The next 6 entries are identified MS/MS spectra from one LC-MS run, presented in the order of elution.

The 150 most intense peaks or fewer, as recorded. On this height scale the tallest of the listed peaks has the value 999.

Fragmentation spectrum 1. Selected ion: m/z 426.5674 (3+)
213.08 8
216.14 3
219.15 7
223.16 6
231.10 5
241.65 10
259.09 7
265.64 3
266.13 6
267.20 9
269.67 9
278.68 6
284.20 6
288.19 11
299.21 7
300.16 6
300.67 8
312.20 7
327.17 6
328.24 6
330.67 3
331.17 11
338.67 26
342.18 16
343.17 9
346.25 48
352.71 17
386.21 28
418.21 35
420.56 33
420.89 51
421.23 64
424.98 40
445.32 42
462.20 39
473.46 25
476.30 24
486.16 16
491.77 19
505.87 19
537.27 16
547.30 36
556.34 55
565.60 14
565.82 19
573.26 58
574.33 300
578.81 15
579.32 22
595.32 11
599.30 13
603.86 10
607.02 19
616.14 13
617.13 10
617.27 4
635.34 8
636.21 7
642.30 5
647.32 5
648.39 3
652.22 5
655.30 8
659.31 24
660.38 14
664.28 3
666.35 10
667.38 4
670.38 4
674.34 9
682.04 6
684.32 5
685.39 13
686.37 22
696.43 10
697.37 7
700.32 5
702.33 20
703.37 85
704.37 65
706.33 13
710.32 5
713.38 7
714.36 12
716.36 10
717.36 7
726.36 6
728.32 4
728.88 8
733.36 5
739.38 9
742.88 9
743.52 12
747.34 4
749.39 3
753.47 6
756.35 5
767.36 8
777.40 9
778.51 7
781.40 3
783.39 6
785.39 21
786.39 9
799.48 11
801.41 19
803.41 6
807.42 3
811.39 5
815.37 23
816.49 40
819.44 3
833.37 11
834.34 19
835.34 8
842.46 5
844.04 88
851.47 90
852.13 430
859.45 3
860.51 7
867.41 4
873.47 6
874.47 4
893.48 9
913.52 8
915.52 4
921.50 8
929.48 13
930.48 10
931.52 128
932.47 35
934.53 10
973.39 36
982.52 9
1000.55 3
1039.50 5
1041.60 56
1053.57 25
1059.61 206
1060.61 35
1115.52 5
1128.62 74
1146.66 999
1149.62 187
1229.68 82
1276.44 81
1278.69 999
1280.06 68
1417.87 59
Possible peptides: {"MSKDLEEVKAK": "99%"}
Peak assignments:
- 216.14: int. SK
- 223.16: y4²⁺
- 231.10: int. EE-CO
- 259.09: int. EE
- 278.68: y5-H2O²⁺
- 328.24: y3-H2O
- 331.17: int. SKD
- 346.25: y3
- 420.56: prec-H2O³⁺
- 420.89: prec-NH3³⁺
- 421.23: prec-NH3³⁺ 13C
- 445.32: y4
- 462.20: b4
- 556.34: y5-H2O
- 685.39: y6-H2O
- 686.37: y6-NH3
- 815.37: b7-H2O
- 816.49: y7
- 833.37: b7
- 913.52: y8-H2O
- 931.52: y8
- 932.47: b8
- 1041.60: y9-H2O
- 1059.61: y9
- 1060.61: y9 13C
- 1128.62: y10-H2O
- 1146.66: y10

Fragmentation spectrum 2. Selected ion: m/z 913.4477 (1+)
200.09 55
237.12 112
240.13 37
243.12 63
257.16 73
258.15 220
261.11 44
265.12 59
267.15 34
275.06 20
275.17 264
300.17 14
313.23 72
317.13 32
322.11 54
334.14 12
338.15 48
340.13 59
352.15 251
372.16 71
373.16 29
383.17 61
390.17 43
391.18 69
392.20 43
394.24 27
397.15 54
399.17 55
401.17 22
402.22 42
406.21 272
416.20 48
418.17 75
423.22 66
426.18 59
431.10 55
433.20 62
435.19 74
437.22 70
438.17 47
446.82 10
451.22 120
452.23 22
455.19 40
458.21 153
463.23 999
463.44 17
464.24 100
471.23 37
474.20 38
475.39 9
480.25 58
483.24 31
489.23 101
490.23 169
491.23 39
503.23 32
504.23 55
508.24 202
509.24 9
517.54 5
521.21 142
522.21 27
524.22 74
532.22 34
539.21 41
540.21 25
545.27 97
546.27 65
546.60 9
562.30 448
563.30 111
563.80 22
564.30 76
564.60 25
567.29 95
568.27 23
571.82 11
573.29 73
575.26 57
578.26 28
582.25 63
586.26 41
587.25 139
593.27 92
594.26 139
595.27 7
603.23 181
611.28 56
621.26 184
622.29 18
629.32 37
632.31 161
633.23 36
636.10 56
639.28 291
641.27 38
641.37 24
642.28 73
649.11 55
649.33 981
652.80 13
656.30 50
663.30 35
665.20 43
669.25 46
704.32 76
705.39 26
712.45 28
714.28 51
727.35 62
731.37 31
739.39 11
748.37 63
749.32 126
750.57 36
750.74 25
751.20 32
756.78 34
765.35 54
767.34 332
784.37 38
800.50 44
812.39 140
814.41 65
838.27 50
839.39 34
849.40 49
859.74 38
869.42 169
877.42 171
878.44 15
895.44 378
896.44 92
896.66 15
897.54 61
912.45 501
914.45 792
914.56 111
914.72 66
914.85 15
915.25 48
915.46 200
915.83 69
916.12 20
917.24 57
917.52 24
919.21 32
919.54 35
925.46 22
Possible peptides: {"TYSVGMQK": "99%"}
Peak assignments:
- 237.12: a2
- 257.16: y2-H2O
- 265.12: b2
- 275.17: y2
- 317.13: int. GMQ
- 352.15: b3
- 406.21: y3
- 416.20: int. VGMQ
- 423.22: a4
- 433.20: b4-H2O
- 451.22: b4
- 452.23: b4 13C
- 463.23: y4
- 464.24: y4 13C
- 480.25: a5
- 490.23: b5-H2O
- 491.23: b5-H2O 13C
- 508.24: b5
- 509.24: b5 13C
- 545.27: y5-NH3
- 546.27: y5-NH3 13C
- 562.30: y5
- 563.30: y5 13C
- 564.30: y5 13C2
- 621.26: b6-H2O
- 632.31: y6-NH3
- 639.28: b6
- 649.33: y6
- 749.32: b7-H2O
- 767.34: b7
- 812.39: y7
- 895.44: prec-H2O
- 896.44: prec-H2O 13C

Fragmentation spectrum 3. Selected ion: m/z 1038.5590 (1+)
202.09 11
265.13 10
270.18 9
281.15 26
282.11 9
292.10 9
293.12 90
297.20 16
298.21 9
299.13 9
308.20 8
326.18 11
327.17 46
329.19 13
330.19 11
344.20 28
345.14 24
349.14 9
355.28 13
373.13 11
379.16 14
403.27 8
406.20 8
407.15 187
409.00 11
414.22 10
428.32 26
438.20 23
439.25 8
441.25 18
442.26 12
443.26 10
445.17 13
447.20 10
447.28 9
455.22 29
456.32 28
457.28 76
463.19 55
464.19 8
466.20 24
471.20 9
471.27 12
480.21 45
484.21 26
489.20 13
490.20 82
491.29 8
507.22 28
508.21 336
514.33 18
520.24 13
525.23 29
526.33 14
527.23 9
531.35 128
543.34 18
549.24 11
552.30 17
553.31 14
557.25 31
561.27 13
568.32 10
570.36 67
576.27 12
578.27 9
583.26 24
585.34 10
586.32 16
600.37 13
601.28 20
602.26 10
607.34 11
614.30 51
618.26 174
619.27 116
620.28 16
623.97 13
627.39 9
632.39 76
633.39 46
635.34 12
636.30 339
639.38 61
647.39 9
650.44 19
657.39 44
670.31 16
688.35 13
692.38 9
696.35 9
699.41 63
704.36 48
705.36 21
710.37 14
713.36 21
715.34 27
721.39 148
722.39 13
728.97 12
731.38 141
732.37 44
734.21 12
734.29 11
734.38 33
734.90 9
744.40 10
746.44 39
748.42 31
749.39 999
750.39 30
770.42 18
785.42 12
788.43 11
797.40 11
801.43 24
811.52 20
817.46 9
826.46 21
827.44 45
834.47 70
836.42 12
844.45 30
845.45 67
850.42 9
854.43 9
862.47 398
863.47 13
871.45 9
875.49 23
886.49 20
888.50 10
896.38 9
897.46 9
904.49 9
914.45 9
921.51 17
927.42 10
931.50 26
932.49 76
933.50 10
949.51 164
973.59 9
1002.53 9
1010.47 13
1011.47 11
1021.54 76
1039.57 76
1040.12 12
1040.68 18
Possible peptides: {"YENTKLLSA": "99%"}
Peak assignments:
- 293.12: b2
- 326.18: int. NTK-H2O
- 344.20: int. NTK
- 345.14: int. ENT
- 379.16: a3
- 407.15: b3
- 456.32: int. TKLL
- 457.28: int. NTKL
- 480.21: a4
- 490.20: b4-H2O
- 508.21: b4
- 514.33: y5-NH3
- 531.35: y5
- 636.30: b5
- 721.39: a6
- 722.39: a6 13C
- 731.38: b6-H2O
- 732.37: b6-H2O 13C
- 746.44: y7
- 749.39: b6
- 750.39: b6 13C
- 834.47: a7
- 845.45: b7-NH3
- 862.47: b7
- 863.47: b7 13C
- 875.49: y8
- 921.51: a8
- 931.50: b8-H2O
- 949.51: b8

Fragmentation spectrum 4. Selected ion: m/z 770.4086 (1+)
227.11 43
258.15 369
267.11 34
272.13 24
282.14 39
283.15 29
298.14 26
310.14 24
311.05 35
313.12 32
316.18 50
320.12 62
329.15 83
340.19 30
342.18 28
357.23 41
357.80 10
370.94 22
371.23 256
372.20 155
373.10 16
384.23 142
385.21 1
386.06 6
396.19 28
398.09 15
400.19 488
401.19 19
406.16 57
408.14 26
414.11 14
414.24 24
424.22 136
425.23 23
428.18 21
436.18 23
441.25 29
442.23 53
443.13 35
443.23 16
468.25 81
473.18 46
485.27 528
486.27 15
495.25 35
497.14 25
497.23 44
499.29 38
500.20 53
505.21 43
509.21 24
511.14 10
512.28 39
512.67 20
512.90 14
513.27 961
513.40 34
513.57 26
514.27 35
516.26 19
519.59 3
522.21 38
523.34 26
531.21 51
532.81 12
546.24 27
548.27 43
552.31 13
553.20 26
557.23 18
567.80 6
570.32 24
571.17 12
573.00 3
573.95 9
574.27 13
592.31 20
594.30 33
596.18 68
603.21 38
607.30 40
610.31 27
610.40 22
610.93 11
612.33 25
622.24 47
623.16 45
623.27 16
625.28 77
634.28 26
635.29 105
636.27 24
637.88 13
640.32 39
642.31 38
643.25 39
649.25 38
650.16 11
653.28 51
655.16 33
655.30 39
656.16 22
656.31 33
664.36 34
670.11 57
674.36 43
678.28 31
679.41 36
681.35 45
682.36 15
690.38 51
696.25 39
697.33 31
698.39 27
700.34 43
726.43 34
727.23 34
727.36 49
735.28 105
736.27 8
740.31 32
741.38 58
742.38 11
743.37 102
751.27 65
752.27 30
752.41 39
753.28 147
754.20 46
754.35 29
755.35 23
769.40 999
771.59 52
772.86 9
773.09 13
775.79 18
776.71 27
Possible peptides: {"AEAGALPAA": "85%", "ADVNLPAA": "15%"}
Peak assignments, assuming the first:
- 258.15: y3
- 272.13: b3
- 329.15: b4
- 371.23: y4
- 400.19: b5
- 401.19: b5 13C
- 485.27: a6
- 486.27: a6 13C
- 495.25: b6-H2O
- 499.29: y6
- 513.27: b6
- 514.27: b6 13C
- 570.32: y7
- 592.31: b7-H2O
- 610.31: b7
- 681.35: b8
- 682.36: b8 13C
- 752.41: prec-H2O

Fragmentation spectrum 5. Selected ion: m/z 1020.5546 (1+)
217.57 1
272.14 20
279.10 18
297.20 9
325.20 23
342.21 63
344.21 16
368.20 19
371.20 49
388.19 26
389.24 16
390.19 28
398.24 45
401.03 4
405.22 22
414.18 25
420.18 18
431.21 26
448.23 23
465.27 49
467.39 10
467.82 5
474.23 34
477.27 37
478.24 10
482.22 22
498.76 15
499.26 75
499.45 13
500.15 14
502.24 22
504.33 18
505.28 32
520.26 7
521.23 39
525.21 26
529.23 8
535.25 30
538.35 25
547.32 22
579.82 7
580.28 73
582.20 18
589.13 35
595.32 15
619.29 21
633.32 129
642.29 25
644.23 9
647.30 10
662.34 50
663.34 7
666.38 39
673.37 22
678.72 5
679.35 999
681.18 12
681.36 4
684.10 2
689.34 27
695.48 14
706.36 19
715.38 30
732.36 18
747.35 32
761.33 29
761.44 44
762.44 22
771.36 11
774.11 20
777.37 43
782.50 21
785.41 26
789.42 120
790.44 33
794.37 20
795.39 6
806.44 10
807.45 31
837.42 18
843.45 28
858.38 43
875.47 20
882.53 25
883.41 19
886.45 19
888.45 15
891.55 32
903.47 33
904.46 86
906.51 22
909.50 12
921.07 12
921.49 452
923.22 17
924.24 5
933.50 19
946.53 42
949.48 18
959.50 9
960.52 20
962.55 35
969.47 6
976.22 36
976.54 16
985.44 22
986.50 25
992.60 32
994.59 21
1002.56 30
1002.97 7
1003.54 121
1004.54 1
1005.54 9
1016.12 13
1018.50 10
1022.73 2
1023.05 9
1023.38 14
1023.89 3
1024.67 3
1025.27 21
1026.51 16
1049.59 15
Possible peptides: {"LIDYQRNV": "99%"}
Peak assignments:
- 279.10: int. DY
- 342.21: b3
- 448.23: int. YQR
- 477.27: a4
- 499.26: y4-NH3
- 505.28: b4
- 633.32: b5
- 662.34: y5-NH3
- 663.34: y5-NH3 13C
- 679.35: y5
- 761.44: a6
- 762.44: a6 13C
- 777.37: y6-NH3
- 789.42: b6
- 790.44: b6 13C
- 794.37: y6
- 875.47: a7
- 886.45: b7-NH3
- 903.47: b7
- 1002.56: prec-H2O
- 1003.54: prec-NH3
- 1004.54: prec-NH3 13C

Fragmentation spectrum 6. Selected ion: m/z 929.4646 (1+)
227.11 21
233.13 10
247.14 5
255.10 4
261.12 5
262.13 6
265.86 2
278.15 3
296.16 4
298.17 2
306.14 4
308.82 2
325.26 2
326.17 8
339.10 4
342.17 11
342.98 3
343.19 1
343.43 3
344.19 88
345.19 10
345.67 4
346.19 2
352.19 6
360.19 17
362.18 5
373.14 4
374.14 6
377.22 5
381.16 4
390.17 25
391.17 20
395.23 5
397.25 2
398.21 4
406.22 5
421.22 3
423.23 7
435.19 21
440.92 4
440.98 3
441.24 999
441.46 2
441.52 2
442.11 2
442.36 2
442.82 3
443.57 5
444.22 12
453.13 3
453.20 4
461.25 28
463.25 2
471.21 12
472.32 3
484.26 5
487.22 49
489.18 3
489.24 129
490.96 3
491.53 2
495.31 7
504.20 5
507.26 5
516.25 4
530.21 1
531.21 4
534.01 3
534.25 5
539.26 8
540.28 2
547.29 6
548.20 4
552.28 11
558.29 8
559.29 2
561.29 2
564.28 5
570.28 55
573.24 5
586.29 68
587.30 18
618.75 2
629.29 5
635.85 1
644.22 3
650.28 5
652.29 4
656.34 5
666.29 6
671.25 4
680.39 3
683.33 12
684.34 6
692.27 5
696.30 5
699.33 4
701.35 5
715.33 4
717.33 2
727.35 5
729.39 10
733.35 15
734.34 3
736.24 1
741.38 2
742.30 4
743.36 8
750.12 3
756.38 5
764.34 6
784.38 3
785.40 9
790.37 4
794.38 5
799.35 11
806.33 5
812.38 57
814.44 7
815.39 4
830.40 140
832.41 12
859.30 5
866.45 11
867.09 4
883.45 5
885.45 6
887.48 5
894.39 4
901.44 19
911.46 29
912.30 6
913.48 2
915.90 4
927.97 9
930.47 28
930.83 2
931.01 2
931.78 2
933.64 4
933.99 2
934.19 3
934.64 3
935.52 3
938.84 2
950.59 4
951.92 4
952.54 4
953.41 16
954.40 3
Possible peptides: {"VPYEPPEV": "99%"}
Peak assignments:
- 227.11: int. EP
- 247.14: y2
- 261.12: int. PY
- 326.17: y3-H2O
- 344.19: y3
- 345.19: y3 13C
- 346.19: y3 13C2
- 360.19: b3
- 390.17: int. PYE
- 423.23: y4-H2O
- 441.24: y4
- 453.20: int. EPPE
- 461.25: a4
- 471.21: b4-H2O
- 487.22: int. PYEP
- 489.24: b4
- 552.28: y5-H2O
- 558.29: a5
- 559.29: a5 13C
- 570.28: y5
- 586.29: b5
- 587.30: b5 13C
- 683.33: b6
- 684.34: b6 13C
- 715.33: y6-H2O
- 733.35: y6
- 734.34: y6 13C
- 784.38: a7
- 794.38: b7-H2O
- 812.38: b7
- 830.40: y7
- 911.46: prec-H2O

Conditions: Organism(s): Homo sapiens. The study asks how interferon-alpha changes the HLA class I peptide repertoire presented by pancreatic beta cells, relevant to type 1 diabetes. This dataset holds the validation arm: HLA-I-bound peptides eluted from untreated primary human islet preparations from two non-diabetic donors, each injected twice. Recorded for this sample: material: pancreatic islets; clinical group: non-diabetic donor; treatment: none (untreated); extract: HLA class I-bound peptides (W6/32 immunoprecipitation). Prep note: protease digestion skipped. Acquisition was done on timsTOF SCP.